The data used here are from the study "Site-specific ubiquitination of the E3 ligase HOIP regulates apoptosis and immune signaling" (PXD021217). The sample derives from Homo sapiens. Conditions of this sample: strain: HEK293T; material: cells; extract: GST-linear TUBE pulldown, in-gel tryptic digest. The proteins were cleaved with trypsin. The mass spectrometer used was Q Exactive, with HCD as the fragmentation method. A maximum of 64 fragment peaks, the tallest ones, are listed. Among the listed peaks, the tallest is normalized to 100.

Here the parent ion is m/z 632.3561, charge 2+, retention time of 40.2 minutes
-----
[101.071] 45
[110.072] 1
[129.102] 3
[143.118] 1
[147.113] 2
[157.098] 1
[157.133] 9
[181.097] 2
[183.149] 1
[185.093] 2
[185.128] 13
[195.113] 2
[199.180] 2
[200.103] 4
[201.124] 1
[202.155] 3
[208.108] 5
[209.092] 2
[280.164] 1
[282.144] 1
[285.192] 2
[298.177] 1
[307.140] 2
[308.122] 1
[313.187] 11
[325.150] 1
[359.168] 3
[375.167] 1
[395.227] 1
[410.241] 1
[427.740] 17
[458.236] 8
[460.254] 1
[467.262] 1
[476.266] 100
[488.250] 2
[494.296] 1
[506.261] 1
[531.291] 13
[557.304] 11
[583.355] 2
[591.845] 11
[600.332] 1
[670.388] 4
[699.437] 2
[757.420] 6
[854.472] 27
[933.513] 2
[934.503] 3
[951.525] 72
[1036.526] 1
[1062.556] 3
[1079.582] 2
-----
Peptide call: LAQPPSLVVDS(-h2o)R - 55%; or LAQPPSLVVD(-h2o)SR - 35%
Localization is not certain.
Peak annotations (top candidate): 359.168 y3 +DS(-h2o)R, 458.236 y4 +V, 557.304 y5 +V, 670.388 y6 +L, 757.420 y7 +S, 854.472 y8 +P, 427.740 y8++, 951.525 y9 +P, 476.266 y9++, 1079.582 y10 +Q, 185.128 b2 +LA, 313.187 b3 +Q, 410.241 b4 +P, 933.513 y9-H2O, 934.503 y9-NH3, 467.262 y9-H2O++, 1062.556 y10-NH3, 531.291 y10-H2O++, 157.133 a2, 285.192 a3, 157.098 int(PS-CO), 185.093 int(PS), 195.113 int(PP), 200.103 int(AQ), 201.124 int(SL), 280.164 int(PSL-H2O), 282.144 int(PPS), 298.177 int(PSL), 395.227 int(PPSL), 494.296 int(PPSLV), 101.071 imm(Q)